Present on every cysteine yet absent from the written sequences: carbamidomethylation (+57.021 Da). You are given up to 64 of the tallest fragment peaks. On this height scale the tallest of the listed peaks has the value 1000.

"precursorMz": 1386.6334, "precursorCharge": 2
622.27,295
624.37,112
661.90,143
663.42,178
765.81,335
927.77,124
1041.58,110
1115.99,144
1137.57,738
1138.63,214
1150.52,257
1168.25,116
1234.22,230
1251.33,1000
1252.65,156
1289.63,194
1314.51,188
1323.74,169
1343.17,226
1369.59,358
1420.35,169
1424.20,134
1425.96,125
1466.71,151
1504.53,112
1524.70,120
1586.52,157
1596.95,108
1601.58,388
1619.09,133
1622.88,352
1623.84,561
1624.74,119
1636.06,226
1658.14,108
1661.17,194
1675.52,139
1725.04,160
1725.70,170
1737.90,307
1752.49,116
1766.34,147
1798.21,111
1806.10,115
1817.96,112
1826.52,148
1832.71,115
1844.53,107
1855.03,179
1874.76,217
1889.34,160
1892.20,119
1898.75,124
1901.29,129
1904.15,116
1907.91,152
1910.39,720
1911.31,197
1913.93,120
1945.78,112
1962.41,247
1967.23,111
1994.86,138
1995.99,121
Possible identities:
1. LSCNFQIGDDGVTDLPIAGHCEPEK, highly likely
Formula: C117H182N32O42S2
Monoisotopic mass: 2771.2531 Da
Mass error: -0.3 ppm
Matched intensity: 20%
Backbone bonds with an ion: 5 of 24
From protein: VWFD domain-containing protein (A0A516EZ46)
Taxon: Amphora coffeiformis
Precursor neutral mass: 2771.252 Da
Order not fixed by the main ion series: L1-F5, Q6-D9, G11-V12, T13-L15, P16-K25
Identified fragments: b5 = 622.27, y10 = 1137.57, y10 M+1 = 1138.63, b10 = 1150.52, b12-NH3 = 1289.63, y13 = 1466.71, y15 = 1622.88, y16 = 1737.90, a17 = 1817.96

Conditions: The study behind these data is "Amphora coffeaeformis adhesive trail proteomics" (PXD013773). This sample is of Amphora coffeiformis origin. Sample details: material: adhesive trail material. The enzyme used for digestion was trypsin. Expect fragment mass errors of up to 0.5 m/z.